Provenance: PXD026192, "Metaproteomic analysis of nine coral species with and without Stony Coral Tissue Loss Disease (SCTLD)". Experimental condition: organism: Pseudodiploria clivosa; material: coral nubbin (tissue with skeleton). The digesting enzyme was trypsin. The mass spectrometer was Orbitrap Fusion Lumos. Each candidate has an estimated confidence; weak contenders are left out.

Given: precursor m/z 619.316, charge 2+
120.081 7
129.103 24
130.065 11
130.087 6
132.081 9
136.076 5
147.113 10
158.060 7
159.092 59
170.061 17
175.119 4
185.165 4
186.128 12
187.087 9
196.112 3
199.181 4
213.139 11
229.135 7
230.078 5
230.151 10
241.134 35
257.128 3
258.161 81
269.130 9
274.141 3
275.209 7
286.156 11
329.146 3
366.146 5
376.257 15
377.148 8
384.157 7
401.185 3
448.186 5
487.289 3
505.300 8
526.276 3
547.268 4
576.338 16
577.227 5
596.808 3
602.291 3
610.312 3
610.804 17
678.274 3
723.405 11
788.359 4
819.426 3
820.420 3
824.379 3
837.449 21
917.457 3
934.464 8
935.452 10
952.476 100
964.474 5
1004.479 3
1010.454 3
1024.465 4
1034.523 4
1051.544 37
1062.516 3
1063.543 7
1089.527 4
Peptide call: WVDNFAETKK
Confidence: near certain
PTMs: none
Chemical formula: C57H84N14O17
Monoisotopic mass: 1236.6139 Da
Intensity explained: 69%
Neutral mass: 1236.617 Da
Labelled peaks: 120.081 [imm F]; 129.103 [y1-18]; 130.087 [y1-17]; 147.113 [y1]; 159.092 [imm W]; 230.078 [internal DN]; 230.151 [internal TK]; 258.161 [a2]; 275.209 [y2]; 286.156 [b2]; 329.146 [internal VDN]; 376.257 [y3]; 377.148 [internal DNF]; 401.185 [b3]; 448.186 [internal DNFA]; 487.289 [y4-18]; 505.300 [y4]; 526.276 [y9^2+]; 576.338 [y5]; 610.312 [precursor-18^2+]; 610.804 [precursor-17^2+]; 723.405 [y6]; 820.420 [y7-17]; 837.449 [y7]; 934.464 [y8-18]; 935.452 [y8-17]; 952.476 [y8]; 1034.523 [y9-17]; 1051.544 [y9]